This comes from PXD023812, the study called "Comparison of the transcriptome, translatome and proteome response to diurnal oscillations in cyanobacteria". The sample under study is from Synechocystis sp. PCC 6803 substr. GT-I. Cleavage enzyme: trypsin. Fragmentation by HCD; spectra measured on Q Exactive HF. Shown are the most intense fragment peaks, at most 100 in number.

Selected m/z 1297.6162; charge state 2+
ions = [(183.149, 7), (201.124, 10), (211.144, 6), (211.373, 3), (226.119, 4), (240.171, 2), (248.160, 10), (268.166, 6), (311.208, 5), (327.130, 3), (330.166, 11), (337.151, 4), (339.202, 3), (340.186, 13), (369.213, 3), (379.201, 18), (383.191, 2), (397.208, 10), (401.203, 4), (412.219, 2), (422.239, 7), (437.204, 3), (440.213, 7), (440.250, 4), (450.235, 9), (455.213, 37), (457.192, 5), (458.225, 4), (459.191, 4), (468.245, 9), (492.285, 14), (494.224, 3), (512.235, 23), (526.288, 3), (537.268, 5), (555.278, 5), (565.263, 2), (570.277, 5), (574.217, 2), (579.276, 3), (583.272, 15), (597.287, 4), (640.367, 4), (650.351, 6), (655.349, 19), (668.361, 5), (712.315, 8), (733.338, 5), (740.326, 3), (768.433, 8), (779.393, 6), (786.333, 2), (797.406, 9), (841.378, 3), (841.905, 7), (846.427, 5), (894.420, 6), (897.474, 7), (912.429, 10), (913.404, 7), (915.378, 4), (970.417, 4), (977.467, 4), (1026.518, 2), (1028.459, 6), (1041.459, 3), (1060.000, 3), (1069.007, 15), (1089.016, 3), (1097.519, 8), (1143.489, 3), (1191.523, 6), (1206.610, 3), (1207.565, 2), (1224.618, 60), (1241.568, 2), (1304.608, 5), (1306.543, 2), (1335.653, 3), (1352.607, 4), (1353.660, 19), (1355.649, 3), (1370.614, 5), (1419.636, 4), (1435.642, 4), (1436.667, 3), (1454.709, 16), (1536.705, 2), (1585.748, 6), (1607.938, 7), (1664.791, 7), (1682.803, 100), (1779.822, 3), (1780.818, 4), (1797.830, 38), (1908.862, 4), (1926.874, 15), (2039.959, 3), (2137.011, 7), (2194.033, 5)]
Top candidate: SIEAGPLEDPMTEPTEEIYLMTK, probability 99%
Mods: none
Chemical formula: C113H180N24O41S2
Explained intensity: 75%
Backbone bonds with an ion: 19 of 22
Protein: Argininosuccinate synthase (argG, P77973)
Location: 186-208
Taxon: Synechocystis sp.
Annotation: y2 +TK 248.160, y3 +M 379.201, y4 +L 492.285, y5 +Y 655.349, y6 +I 768.433, y7 +E 897.474, y8 +E 1026.518, y10 +PT 1224.618, y11 +E 1353.660, y12 +T 1454.709, y13 +M 1585.748, y14 +P 1682.803, y14^2 841.905, y15 +D 1797.830, y16 +E 1926.874, y17 +L 2039.959, y18 +P 2137.011, y18^2 1069.007, y19 +G 2194.033, y19^2 1097.519, b2 +SI 201.124, b3 +E 330.166, b4 +A 401.203, b5 +G 458.225, b6 +P 555.278, b7 +L 668.361, b8 +E 797.406, b9 +D 912.429, b12 +PMT 1241.568, b13 +E 1370.614, y10-H2O 1206.610, y11-H2O 1335.653, y14-H2O 1664.791, y15-H2O 1779.822, y16-H2O 1908.862, y18-H2O^2 1060.000, b4-H2O 383.191, b5-H2O 440.213, b6-H2O 537.268, b7-H2O 650.351, b8-H2O 779.393, b9-H2O 894.420, b13-H2O 1352.607, a7 640.367, internal PL-CO 183.149, internal PL 211.144, internal AGP 226.119, internal GPL 268.166, internal AGPL 339.202, internal PLE 340.186, internal GPLE 397.208, internal PLED 455.213, internal EPTE 457.192, internal PMTE 459.191, internal PTEEI 570.277, internal PTEEIY 733.338, y15-H2O isotope 1780.818